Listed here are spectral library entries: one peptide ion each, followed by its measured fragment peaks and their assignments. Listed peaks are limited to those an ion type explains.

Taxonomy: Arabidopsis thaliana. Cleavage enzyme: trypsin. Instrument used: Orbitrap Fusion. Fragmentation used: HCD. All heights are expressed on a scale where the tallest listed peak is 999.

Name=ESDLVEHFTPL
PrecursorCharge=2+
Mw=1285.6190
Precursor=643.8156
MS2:
m=88.039 i=23 imm(D);
m=102.055 i=30 a1;
m=110.071 i=89 imm(H);
m=120.080 i=32 imm(F);
m=189.087 i=58 a2;
m=199.071 i=41 b2-18;
m=217.082 i=23 b2;
m=229.154 i=999 y2;
m=249.097 i=27 internal EH-18;
m=267.109 i=78 internal EH;
m=285.135 i=45 internal HF;
m=314.099 i=56 b3-18;
m=332.110 i=65 b3;
m=366.178 i=44 internal VEH;
m=368.173 i=25 internal HFT-18;
m=386.183 i=47 internal HFT;
m=414.178 i=64 internal EHF;
m=427.183 i=52 b4-18;
m=513.245 i=29 internal VEHF;
m=515.225 i=52 internal EHFT;
m=526.251 i=30 b5-18;
m=792.354 i=54 b7-18;
m=810.366 i=47 b7;
m=929.440 i=24 a8;
m=939.425 i=28 b8-18;
m=957.436 i=42 b8;
m=1040.482 i=32 b9-18;
m=1058.480 i=28 b9
Assignment confidence: 0.99

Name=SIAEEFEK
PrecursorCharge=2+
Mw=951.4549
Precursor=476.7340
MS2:
m=84.044 i=12 imm(E-18);
m=84.081 i=17 imm(K-17);
m=86.096 i=194 imm(L/I);
m=102.055 i=21 imm(E);
m=120.081 i=31 imm(F);
m=129.102 i=36 y1-18;
m=130.086 i=21 y1-17;
m=147.113 i=49 y1;
m=173.092 i=27 internal AE-28;
m=173.128 i=999 a2;
m=201.087 i=77 internal AE;
m=201.124 i=121 b2;
m=249.123 i=25 internal EF-28;
m=258.145 i=59 y2-18;
m=259.093 i=14 internal EE;
m=272.163 i=12 b3;
m=276.156 i=60 y2;
m=277.119 i=37 internal EF;
m=330.130 i=107 internal AEE;
m=388.151 i=21 internal EEF-18;
m=406.159 i=20 internal EEF;
m=423.224 i=95 y3;
m=534.258 i=30 y4-18;
m=552.266 i=70 y4;
m=663.296 i=16 y5-18;
m=681.309 i=64 y5;
m=734.335 i=11 y6-18;
m=752.345 i=454 y6
Assignment confidence: 0.99

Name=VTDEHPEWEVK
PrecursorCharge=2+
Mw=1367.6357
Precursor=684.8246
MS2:
m=110.071 i=490 imm(H);
m=129.102 i=331 y1-18;
m=130.086 i=376 y1-17;
m=147.112 i=631 y1;
m=159.091 i=104 imm(W);
m=173.128 i=364 a2;
m=201.123 i=280 b2;
m=246.181 i=813 y2;
m=298.141 i=121 b3-18;
m=316.151 i=133 b3;
m=357.213 i=99 y3-18;
m=382.134 i=119 internal DEH;
m=413.185 i=121 internal PEW;
m=415.197 i=85 internal WEV;
m=445.197 i=85 b4;
m=462.732 i=101 y7^2;
m=542.227 i=443 internal PEWE;
m=554.258 i=609 a5;
m=561.301 i=181 y4;
m=582.255 i=517 b5;
m=635.287 i=98 y10^2;
m=641.295 i=115 internal PEWEV;
m=676.320 i=283 prec-17^2;
m=787.398 i=999 y6;
m=808.341 i=211 b7;
m=1123.460 i=217 b9
Assignment confidence: 0.99